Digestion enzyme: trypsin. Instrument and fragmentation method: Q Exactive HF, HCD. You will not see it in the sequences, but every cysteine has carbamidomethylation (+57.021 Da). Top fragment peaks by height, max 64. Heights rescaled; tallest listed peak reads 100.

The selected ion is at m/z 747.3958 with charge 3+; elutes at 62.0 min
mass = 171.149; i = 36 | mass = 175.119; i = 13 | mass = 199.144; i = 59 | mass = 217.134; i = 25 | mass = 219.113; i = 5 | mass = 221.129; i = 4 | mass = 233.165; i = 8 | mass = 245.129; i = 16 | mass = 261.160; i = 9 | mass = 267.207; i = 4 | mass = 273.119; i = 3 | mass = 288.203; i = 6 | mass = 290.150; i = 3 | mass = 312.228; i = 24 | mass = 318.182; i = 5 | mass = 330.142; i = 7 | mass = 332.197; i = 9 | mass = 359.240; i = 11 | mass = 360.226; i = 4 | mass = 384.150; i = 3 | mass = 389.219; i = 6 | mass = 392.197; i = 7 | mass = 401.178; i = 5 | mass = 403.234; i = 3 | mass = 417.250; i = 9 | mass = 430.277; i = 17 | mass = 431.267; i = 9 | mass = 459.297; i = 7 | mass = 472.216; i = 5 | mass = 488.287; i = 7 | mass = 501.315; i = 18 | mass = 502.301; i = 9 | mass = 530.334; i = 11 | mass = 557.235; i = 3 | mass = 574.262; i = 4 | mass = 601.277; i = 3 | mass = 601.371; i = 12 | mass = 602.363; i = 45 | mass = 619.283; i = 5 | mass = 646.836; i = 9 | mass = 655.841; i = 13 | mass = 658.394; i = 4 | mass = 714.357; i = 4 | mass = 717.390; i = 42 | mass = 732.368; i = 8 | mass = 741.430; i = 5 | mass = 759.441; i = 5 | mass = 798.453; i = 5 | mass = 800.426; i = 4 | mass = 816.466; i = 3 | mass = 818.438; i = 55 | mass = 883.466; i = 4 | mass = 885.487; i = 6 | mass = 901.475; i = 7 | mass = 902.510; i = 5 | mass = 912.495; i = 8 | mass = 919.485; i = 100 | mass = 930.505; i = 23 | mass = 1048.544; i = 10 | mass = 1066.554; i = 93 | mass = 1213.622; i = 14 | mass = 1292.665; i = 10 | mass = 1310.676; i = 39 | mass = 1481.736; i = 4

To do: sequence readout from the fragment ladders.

Precursor at m/z 747.3958 and 3+, hence neutral mass 2239.166 Da.

y fragments, read from the C-terminus, starting with one water and one proton (19.018):
y1 175.119: +156.101 = R
y2 288.203: +113.084 = L/I
y3 359.240: +71.037 = A
y4 430.277: +71.037 = A
y5 501.315: +71.038 = A
y6 602.363: +101.048 = T
y7 717.390: +115.027 = D
y8 818.438: +101.048 = T
y9 919.485: +101.047 = T
y10 1066.554: +147.069 = F
y11 1213.622: +147.068 = F
y12 1310.676: +97.054 = P
y14 1481.736: +171.060 = a mass that would fit G + N
From the last y ion up to MH+: 758.44 = unidentified residues

With a proton (1.007) as the starting point, the b ladder from the N-terminus reads:
b2 199.144: +198.137 = perhaps V + V
b3 312.228: +113.084 = L/I
b4 459.297: +147.069 = F
b5 530.334: +71.037 = A
b6 601.371: +71.037 = A
b7 658.394: +57.023 = G
b8 759.441: +101.047 = T
b9 816.466: +57.025 = G
b10 930.505: +114.039 = N

What the steps support is [198.137 Da]LFAAGTGNPFFTTDTAAALR; they leave the rest open. Leu and Ile weigh the same, so both are written L.

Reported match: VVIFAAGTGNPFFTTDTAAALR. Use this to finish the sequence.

VV weighs 198.137, for the gap of 198.137.
The whole peptide comes to 2239.164 Da, against 2239.166 measured.

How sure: firm, 99%
Fragment assignments: 175.12 [y1]; 288.20 [y2]; 359.24 [y3]; 430.28 [y4]; 501.32 [y5]; 602.36 [y6]; 717.39 [y7]; 818.44 [y8]; 919.49 [y9]; 1066.55 [y10]; 1213.62 [y11]; 1310.68 [y12]; 655.84 [y12²⁺]; 1481.74 [y14]; 199.14 [b2]; 312.23 [b3]; 459.30 [b4]; 530.33 [b5]; 601.37 [b6]; 658.39 [b7]; 759.44 [b8]; 816.47 [b9]; 930.51 [b10]; 800.43 [y8-H2O]; 901.48 [y9-H2O]; 1048.54 [y10-H2O]; 1292.67 [y12-H2O]; 646.84 [y12-H2O²⁺]; 732.37 [y14-H2O²⁺]; 741.43 [b8-H2O]; 798.45 [b9-H2O]; 912.50 [b10-H2O]; 171.15 [a2]; 902.51 [a10]; 217.13 [int(PF-CO)]; 219.11 [int(FA)]; 233.17 [int(IF-CO)]; 245.13 [int(PF)]; 261.16 [int(IF)]; 273.12 [int(TGN)]; 290.15 [int(FAA)]; 330.14 [int(GTGN)]; 332.20 [int(IFA)]; 360.23 [int(VIF)]; 392.20 [int(PFF)]; 403.23 [int(IFAA)]; 431.27 [int(VIFA)]